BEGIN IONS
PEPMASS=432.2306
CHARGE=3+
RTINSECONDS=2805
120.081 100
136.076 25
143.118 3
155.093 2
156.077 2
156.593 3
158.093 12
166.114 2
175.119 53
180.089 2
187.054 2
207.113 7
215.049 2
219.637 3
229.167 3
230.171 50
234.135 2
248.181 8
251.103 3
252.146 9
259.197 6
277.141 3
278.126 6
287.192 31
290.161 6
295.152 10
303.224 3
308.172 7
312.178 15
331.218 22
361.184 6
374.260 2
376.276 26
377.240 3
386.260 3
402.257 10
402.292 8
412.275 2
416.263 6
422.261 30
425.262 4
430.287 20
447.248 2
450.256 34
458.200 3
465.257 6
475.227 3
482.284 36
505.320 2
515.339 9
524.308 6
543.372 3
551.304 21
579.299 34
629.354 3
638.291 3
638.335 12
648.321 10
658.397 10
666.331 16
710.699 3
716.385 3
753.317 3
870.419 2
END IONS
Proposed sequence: [TMT6plex]-GYESFGIHR
How sure: confident
Next best: -
Formula: C56[13C]4H88N15[15N]O16
Error: +2.4 ppm
Matched intensity: 70%
Cleavages seen: 8 of 8
Neutral mass: 1293.670 Da
Assignments: 175.119 -> y1+, 312.178 -> y2+, 156.593 -> y2++, 425.262 -> y3+, 482.284 -> y4+, 629.354 -> y5+, 716.385 -> y6+, 287.192 -> b1+, 450.256 -> b2+, 579.299 -> b3+, 666.331 -> b4+, 870.419 -> b6+, 158.093 -> y1-NH3+, 295.152 -> y2-NH3+, 465.257 -> y4-NH3+, 648.321 -> b4-H2O+, 259.197 -> a1+, 422.261 -> a2+, 551.304 -> a3+, 638.335 -> a4+, 308.172 -> internal-GIH, 120.081 -> imm(F), 136.076 -> imm(Y), 230.171 -> tag ion

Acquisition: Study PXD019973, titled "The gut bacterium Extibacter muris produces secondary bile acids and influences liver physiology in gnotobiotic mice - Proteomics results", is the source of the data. Taxonomy: Mus musculus. The sample: material: liver. The proteins had been digested by trypsin. Which instrument? Q Exactive HF.